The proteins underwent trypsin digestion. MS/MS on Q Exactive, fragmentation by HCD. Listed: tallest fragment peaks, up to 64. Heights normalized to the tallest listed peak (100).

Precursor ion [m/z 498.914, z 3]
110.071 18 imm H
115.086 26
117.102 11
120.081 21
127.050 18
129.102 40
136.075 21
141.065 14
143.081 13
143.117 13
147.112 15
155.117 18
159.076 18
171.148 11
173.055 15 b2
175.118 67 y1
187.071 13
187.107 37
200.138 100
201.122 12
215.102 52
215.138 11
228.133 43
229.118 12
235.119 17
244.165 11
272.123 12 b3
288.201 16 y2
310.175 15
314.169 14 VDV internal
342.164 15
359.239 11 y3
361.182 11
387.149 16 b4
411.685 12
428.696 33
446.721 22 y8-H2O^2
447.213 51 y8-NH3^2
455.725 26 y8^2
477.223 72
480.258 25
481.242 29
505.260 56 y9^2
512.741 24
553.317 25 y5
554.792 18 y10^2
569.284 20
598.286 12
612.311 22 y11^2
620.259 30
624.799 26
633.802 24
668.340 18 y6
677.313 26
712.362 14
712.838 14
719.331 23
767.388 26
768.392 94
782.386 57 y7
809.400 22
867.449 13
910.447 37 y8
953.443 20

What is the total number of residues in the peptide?
Peptide length = 14 residues.

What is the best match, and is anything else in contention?
#1 GDVDVVQNDGHALR (confident, 99%)

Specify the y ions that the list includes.
y1, y2, y3, y5, y6, y7, y8, y9, y10 and y11.

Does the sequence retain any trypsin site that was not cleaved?
None were missed.